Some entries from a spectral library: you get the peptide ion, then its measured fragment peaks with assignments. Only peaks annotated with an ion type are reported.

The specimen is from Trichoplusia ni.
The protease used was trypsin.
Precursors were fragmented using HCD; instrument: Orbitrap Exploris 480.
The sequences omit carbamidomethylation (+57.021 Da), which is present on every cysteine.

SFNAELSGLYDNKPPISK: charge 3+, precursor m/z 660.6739
120.081 30 immonium F
129.102 20 y1-18
130.086 7 y1-17
136.076 14 immonium Y
147.113 11 y1
158.092 8 int NA-28
186.087 16 int NA
201.087 6 int AE
201.123 3 int LS
207.113 100 a2
234.145 15 y2
235.108 19 b2
240.134 3 int LSG-18
258.145 6 int LSG
262.119 3 int FN
315.130 12 int NAE
349.151 8 b3
420.188 3 b4
444.283 6 y4
522.775 4 y9-17^2
523.324 4 y5-18
531.284 6 y9^2
541.334 44 y5
616.338 6 y11^2
651.339 5 y12-17^2
669.431 4 y6
716.398 9 y13^2
780.914 5 y14^2
783.473 8 y7
816.441 4 y15^2
898.499 15 y8
1061.564 17 y9
1174.641 4 y10
1231.668 6 y11
1318.699 11 y12
How sure: 0.99

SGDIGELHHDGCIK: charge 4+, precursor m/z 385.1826
127.050 32 b2-18
129.102 39 y1-18
130.086 27 y1-17
145.061 34 b2
147.113 41 y1
260.088 29 b3
260.197 8 y2
300.156 7 int IGE
365.172 15 y6^2
433.699 55 y7^2
437.215 12 int GELH
477.249 17 y4
490.242 24 y8^2
545.758 8 y9-18^2
574.268 15 y5-18
583.275 100 y10^2
592.275 30 y5
639.817 11 y11^2
729.334 76 y6
866.394 17 y7
How sure: 0.99